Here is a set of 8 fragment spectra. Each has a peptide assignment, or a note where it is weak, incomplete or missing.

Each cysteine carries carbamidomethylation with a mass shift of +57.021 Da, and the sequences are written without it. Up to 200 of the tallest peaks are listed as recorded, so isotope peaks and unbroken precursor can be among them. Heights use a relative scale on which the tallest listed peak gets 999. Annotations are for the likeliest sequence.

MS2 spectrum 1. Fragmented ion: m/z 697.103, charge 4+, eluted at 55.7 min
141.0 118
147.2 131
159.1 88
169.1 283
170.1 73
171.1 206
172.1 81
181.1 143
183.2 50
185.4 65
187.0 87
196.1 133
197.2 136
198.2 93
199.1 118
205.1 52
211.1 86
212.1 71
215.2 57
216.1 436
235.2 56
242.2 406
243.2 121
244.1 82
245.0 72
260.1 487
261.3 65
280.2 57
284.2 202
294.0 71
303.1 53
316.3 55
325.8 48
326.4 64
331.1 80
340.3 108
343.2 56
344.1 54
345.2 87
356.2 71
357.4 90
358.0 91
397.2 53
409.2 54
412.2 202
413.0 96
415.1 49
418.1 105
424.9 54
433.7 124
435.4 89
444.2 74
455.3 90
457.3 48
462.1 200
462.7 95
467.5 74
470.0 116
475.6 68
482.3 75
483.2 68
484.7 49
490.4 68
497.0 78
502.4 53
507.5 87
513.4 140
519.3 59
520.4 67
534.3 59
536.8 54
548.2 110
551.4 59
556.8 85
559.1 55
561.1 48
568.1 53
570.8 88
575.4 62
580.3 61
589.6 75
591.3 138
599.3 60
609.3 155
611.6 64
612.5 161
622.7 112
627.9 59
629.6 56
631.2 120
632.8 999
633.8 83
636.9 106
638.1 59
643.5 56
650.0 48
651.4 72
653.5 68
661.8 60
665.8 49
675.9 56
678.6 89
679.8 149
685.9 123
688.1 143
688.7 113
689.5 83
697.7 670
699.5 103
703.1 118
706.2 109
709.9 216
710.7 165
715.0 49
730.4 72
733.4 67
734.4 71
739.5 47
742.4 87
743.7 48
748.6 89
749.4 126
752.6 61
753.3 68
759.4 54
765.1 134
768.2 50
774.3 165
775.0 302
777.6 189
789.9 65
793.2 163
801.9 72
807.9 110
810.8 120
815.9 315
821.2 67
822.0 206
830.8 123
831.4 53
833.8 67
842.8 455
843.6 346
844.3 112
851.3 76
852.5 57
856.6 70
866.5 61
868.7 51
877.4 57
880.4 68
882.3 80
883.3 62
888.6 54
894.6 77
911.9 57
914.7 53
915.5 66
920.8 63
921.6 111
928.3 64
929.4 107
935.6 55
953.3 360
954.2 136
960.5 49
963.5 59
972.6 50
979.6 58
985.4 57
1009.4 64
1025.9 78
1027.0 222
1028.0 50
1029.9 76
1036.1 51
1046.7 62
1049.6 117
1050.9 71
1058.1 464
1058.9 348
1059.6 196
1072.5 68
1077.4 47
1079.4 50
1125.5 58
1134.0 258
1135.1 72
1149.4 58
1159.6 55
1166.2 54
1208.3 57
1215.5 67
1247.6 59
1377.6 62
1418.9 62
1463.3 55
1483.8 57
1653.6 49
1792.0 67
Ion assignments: {"147.2": "y1 +K", "462.1": "y4 +SDL", "591.3": "y5 +E", "709.9": "y12²⁺", "774.3": "y13²⁺ +E", "830.8": "y14²⁺ +I", "888.6": "y15²⁺ +D", "953.3": "y16²⁺ +E", "1058.1": "y18²⁺ +PL", "748.6": "y19³⁺ +K", "777.6": "y20³⁺ +S", "159.1": "b2 +GT", "1125.5": "b11", "242.2": "y2-H2O", "444.2": "y4-H2O", "822.0": "y14-H2O²⁺", "141.0": "b2-H2O", "260.1": "y2 or b3", "842.8": "y22³⁺ or b23³⁺"}
Best candidate: GTTPVSKPLEDIEARPDM[Oxidation]QLESDLK, firm
PTMs: oxidation on M18
Explained intensity: 18%
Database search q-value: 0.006
From protein: Supervillin (SVIL, O95425)
Position in protein: 1242-1266

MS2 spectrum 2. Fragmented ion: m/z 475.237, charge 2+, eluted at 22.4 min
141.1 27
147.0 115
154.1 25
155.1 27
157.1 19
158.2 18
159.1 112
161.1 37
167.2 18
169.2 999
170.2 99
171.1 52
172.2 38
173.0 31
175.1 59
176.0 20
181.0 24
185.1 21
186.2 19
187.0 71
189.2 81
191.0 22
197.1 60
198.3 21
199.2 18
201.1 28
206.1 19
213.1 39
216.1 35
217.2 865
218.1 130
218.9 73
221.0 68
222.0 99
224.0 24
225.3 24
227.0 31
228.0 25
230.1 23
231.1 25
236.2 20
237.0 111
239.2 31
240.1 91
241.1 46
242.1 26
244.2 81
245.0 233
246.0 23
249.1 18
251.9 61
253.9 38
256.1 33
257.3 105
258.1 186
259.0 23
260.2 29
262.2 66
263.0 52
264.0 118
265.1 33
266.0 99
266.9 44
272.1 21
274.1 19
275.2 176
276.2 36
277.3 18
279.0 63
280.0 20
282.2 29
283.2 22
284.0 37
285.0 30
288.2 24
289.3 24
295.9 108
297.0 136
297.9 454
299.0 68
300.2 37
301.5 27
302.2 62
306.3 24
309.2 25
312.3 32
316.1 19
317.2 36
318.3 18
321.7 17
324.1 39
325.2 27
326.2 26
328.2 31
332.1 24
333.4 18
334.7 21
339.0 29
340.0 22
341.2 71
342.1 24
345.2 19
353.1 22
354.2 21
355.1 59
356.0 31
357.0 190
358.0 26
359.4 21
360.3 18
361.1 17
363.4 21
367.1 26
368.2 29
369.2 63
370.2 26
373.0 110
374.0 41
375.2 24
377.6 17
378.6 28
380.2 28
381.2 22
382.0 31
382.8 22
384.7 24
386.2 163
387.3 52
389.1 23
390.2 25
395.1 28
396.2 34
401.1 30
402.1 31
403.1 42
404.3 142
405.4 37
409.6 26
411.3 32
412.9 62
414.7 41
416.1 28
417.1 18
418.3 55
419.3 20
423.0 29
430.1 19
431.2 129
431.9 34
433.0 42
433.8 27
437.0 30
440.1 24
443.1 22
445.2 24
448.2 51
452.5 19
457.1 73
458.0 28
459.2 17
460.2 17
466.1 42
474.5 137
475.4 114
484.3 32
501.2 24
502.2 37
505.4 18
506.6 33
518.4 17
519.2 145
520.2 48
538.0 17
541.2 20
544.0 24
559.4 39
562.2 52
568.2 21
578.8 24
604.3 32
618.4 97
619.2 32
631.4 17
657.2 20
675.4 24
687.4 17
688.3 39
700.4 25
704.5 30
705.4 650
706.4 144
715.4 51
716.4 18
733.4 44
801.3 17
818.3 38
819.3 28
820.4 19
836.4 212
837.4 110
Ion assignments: {"147.0": "y1 +K", "275.2": "y2 +Q", "404.3": "y3 +E", "519.2": "y4 +D", "618.4": "y5 +V", "705.4": "y6 +S", "836.4": "y7 +M", "245.0": "b2 +IM", "431.2": "b4 +SV", "675.4": "b6 +DE", "257.3": "y2-H2O", "258.1": "y2-NH3", "386.2": "y3-H2O", "217.2": "a2", "405.4": "y3 13C", "520.2": "y4 13C", "619.2": "y5 13C", "706.4": "y6 13C", "837.4": "y7 13C"}
Best candidate: IMSVDEQK, firm
PTMs: none
Explained intensity: 30%
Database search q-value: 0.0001
From protein: Paraneoplastic antigen Ma2 (PNMA2, Q9UL42)
Position in protein: 12-19

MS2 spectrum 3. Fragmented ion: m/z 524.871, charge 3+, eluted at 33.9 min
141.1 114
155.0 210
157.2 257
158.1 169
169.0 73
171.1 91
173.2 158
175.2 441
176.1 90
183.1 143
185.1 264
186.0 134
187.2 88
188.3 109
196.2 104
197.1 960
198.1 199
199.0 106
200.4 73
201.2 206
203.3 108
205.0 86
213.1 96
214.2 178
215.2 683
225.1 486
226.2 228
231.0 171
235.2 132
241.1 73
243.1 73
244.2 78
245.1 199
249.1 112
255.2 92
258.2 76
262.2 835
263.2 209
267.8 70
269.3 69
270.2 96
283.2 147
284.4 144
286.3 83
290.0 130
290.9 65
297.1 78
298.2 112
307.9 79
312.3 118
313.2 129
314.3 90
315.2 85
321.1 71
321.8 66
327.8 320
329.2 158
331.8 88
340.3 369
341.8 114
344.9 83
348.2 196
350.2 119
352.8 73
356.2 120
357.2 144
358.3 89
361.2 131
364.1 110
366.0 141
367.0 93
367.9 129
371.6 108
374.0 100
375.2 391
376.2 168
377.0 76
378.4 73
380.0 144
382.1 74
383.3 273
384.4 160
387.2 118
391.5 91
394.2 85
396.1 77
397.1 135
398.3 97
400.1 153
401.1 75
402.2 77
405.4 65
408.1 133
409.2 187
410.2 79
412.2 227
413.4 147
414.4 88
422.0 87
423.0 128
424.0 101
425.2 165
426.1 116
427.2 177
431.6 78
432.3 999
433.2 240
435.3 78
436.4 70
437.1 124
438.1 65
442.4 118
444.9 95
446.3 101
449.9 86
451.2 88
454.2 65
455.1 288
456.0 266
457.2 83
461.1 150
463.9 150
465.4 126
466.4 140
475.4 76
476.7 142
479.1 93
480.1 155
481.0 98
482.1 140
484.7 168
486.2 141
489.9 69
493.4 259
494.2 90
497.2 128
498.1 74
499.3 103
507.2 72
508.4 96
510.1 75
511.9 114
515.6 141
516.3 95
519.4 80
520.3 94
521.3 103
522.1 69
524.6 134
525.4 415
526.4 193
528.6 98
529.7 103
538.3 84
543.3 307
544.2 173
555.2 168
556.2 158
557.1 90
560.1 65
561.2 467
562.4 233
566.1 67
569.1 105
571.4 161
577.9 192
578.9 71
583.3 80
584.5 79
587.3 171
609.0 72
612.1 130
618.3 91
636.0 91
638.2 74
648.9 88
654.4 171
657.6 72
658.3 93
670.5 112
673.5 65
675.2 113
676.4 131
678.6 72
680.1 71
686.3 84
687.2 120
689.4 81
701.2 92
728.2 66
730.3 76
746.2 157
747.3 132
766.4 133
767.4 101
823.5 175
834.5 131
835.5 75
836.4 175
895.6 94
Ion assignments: nothing assigned
Best candidate: no confident match

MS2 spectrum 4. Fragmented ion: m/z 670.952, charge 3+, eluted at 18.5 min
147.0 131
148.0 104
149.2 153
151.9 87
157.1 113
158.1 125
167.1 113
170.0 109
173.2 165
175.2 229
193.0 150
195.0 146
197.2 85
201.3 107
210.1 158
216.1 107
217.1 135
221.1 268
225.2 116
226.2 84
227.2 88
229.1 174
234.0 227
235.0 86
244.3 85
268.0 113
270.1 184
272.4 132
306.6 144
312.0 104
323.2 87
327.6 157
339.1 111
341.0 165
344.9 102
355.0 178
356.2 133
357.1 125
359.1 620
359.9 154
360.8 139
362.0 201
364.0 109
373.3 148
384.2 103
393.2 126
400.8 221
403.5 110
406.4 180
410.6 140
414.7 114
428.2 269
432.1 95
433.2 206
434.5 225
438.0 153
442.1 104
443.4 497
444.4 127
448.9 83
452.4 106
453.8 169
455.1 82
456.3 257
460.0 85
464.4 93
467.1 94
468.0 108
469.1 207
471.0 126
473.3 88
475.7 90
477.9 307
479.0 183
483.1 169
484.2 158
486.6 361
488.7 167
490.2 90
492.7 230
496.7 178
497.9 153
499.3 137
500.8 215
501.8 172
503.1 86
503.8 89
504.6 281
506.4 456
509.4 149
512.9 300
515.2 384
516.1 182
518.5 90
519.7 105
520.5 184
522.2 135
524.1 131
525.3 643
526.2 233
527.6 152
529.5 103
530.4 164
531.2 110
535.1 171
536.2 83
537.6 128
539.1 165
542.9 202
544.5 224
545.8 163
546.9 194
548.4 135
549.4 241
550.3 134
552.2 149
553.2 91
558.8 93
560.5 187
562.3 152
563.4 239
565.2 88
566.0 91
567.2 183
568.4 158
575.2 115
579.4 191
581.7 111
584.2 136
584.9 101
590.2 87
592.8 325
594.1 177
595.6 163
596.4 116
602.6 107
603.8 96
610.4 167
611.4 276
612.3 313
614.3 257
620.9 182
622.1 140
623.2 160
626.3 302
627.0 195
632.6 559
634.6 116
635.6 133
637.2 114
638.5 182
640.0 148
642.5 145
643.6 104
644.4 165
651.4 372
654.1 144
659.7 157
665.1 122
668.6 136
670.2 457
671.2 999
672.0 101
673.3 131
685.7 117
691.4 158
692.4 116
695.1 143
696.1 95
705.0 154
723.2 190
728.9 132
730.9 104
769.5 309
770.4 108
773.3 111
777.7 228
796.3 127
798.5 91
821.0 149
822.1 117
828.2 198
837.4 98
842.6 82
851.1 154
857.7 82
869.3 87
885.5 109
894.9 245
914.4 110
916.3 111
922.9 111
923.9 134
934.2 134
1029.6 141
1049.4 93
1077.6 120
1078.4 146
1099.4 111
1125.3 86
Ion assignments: nothing assigned
Best candidate: no confident match

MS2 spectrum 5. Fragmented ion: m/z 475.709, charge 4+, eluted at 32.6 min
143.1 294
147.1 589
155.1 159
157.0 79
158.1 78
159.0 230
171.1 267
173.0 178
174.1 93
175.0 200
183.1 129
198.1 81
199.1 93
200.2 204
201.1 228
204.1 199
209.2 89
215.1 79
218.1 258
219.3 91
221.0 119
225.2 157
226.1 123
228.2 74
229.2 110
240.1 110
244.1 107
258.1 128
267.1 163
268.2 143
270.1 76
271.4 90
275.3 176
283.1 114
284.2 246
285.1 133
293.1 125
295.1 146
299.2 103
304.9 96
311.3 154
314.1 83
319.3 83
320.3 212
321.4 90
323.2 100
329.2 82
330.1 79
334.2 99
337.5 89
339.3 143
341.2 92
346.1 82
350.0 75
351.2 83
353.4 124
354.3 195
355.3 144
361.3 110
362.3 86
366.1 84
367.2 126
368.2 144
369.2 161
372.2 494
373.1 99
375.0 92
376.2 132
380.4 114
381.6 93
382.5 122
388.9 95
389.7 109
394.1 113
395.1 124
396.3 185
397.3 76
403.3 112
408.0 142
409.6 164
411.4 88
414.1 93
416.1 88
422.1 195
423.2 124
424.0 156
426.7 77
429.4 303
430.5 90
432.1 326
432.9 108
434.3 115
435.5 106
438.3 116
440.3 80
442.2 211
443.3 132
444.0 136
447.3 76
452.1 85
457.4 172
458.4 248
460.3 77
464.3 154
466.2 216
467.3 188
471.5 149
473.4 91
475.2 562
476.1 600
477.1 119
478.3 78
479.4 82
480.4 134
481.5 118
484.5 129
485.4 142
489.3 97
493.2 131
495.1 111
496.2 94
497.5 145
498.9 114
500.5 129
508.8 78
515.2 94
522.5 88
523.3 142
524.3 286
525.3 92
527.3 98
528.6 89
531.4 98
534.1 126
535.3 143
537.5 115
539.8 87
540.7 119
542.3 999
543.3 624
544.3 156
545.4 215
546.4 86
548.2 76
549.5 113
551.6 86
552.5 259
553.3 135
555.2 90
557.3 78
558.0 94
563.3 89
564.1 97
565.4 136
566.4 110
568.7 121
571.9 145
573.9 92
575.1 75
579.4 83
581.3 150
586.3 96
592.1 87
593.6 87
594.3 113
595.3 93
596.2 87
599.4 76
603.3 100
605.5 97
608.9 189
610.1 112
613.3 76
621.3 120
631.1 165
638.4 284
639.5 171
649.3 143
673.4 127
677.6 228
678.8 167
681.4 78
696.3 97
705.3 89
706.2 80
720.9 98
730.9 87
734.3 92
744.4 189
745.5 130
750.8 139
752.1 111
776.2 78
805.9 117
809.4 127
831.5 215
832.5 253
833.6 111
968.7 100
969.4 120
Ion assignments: nothing assigned
Best candidate: unidentified

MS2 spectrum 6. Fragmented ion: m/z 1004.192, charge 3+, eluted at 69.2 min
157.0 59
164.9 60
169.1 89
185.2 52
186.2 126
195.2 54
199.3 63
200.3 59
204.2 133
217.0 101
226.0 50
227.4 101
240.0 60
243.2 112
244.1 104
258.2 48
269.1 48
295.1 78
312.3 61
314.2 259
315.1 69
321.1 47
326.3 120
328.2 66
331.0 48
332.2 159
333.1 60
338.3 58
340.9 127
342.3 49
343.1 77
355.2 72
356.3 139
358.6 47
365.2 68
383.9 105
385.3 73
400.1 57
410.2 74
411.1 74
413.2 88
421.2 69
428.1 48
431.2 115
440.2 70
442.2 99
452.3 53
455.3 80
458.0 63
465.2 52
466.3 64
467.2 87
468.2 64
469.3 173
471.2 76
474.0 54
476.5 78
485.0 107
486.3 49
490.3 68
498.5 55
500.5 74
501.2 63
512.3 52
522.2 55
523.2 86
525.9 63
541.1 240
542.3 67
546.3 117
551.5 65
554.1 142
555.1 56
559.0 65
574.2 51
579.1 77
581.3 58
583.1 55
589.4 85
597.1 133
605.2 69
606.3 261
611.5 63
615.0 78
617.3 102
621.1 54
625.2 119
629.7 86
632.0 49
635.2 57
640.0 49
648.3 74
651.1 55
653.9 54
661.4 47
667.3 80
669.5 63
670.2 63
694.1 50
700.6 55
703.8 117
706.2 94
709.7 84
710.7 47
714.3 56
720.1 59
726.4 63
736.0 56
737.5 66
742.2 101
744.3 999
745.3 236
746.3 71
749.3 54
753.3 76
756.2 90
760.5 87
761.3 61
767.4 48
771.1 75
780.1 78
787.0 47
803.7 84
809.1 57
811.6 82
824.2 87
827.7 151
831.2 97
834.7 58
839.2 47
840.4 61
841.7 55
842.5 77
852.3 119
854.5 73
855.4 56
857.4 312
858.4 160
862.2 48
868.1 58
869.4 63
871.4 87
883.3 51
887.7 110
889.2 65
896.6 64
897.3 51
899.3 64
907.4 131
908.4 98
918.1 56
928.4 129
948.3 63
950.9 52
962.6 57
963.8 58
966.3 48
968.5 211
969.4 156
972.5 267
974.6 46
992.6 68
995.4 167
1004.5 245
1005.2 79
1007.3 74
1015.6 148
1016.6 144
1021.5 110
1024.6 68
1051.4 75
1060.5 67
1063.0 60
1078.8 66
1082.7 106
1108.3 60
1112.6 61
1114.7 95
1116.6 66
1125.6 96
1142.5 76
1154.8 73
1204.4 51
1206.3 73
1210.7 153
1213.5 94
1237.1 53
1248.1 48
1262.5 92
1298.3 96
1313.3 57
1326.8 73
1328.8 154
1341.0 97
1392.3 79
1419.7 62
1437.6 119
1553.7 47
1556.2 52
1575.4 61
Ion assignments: {"204.2": "y2 +GK", "332.2": "y3 +Q", "431.2": "y4 +V", "744.3": "y7 +PSE", "857.4": "y8 +I", "928.4": "y9 +A", "1015.6": "y10 +S", "1114.7": "y11 +V", "968.5": "b9", "485.0": "b9²⁺", "1210.7": "b11 +LE", "186.2": "y2-H2O", "314.2": "y3-H2O", "413.2": "y4-H2O", "667.3": "b6-H2O", "745.3": "y7 13C", "858.4": "y8 13C", "969.4": "b9 13C"}
Best candidate: KQENANAVLLELLEDTDVSAIPSEVQGK, firm
PTMs: none
Explained intensity: 21%
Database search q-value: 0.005
From protein: Paraneoplastic antigen Ma2 (PNMA2, Q9UL42)
Position in protein: 58-85

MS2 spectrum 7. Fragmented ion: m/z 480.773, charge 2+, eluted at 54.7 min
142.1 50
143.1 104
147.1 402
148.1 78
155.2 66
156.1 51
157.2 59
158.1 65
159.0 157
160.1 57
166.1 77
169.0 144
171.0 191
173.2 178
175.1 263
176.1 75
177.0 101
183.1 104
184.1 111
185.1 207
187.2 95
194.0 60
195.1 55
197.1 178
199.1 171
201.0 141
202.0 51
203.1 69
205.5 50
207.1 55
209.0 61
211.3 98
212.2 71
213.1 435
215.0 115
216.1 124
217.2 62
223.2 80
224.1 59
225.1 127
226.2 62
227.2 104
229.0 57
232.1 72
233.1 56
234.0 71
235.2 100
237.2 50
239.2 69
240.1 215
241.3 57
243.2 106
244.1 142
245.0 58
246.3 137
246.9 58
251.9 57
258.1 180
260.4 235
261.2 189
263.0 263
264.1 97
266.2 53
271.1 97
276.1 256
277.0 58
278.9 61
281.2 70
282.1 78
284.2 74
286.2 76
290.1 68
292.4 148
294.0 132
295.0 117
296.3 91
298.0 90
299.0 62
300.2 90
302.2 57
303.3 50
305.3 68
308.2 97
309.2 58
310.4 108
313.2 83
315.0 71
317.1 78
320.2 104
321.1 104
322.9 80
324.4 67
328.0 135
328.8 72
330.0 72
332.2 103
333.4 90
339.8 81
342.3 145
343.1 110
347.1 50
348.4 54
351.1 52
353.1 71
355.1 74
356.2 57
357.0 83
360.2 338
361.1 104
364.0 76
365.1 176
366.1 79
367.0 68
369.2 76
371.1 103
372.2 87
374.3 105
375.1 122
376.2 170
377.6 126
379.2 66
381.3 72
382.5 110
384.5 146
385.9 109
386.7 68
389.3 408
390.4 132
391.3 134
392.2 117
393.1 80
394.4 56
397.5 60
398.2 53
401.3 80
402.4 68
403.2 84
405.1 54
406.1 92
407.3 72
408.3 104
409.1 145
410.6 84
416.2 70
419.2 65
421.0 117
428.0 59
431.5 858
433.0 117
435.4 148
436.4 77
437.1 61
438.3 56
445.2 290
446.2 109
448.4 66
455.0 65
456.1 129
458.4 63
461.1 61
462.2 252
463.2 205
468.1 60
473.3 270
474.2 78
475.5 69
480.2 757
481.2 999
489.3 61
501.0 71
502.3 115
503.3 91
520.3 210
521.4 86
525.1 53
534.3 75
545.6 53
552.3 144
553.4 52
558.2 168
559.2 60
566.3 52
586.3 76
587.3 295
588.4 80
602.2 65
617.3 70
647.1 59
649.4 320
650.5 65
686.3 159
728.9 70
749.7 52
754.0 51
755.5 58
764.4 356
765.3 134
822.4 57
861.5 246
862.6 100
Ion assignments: {"147.1": "y1 +K", "276.1": "y2 +E", "389.3": "y3 +L", "502.3": "y4 +I", "649.4": "y5 +F", "764.4": "y6 +D", "861.5": "y7 +P", "431.5": "y7²⁺", "197.1": "b2 +VP", "390.4": "y3 13C", "650.5": "y5 13C", "765.3": "y6 13C", "862.6": "y7 13C"}
Best candidate: VPDFILEK, firm
PTMs: none
Explained intensity: 15%
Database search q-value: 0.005
From protein: Rho GTPase-activating protein 11A (ARHGAP11A, Q6P4F7)
Position in protein: 241-248

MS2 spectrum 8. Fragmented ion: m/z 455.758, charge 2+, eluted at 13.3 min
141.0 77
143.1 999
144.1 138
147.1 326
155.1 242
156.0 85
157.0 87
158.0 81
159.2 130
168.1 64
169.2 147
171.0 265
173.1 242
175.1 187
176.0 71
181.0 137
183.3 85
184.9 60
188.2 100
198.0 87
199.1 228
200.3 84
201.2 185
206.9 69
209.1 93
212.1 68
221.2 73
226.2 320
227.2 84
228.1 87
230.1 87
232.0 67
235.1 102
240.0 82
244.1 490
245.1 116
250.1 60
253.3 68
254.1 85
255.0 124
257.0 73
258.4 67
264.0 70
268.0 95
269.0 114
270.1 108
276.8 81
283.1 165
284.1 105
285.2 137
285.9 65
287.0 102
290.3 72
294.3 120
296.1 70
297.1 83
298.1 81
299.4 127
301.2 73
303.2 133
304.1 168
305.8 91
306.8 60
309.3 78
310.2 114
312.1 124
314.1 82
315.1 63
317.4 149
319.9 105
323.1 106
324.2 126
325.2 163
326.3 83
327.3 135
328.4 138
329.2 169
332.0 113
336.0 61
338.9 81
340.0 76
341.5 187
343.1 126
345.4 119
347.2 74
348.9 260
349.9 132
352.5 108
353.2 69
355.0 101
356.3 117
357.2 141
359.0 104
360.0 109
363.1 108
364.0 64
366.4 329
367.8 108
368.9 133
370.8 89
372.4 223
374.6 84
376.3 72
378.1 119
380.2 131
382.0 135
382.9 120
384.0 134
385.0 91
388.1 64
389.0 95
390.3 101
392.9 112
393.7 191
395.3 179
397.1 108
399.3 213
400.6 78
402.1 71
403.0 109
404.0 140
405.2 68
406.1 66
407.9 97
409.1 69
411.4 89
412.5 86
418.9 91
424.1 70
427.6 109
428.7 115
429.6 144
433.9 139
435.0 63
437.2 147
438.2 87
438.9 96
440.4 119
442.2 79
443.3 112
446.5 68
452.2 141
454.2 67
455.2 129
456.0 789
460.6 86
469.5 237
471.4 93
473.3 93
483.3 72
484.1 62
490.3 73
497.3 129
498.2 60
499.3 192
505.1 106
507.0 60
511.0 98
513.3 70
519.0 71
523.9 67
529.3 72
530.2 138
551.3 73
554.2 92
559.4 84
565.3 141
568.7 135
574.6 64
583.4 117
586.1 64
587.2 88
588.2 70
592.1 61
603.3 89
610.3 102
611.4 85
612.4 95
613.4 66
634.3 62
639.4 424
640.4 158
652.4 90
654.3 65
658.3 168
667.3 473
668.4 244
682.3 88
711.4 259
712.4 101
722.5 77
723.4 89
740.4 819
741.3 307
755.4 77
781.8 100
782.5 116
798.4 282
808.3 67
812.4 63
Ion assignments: nothing assigned
Best candidate: none found

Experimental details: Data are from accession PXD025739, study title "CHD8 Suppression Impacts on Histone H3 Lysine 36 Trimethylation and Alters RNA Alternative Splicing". The origin of the sample is Homo sapiens. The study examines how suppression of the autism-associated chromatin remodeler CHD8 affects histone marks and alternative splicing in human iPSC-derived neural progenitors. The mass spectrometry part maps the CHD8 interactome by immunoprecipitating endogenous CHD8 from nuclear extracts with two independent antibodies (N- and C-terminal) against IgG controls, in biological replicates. Nuclear fraction immunoprecipitation of CHD8 with Protein A-Sepharose; short SDS-PAGE, whole-lane in-gel trypsin digestion, C18 stage-tip desalting; Easy-nLC 1200, 25 cm C18 column, 85 min gradient; Orbitrap Fusion DDA with HCD, ion-trap MS/MS. Experimental condition: strain: iPSC-derived neural progenitor line GM8330-8; material: nuclear fraction; treatment: CHD8 immunoprecipitation (antibody NB100-60418, C-terminal); extract: co-immunoprecipitate, in-gel trypsin digest. The sample was digested using trypsin. Setup: Orbitrap Fusion, HCD. Fragment m/z values are accurate only to about 0.5.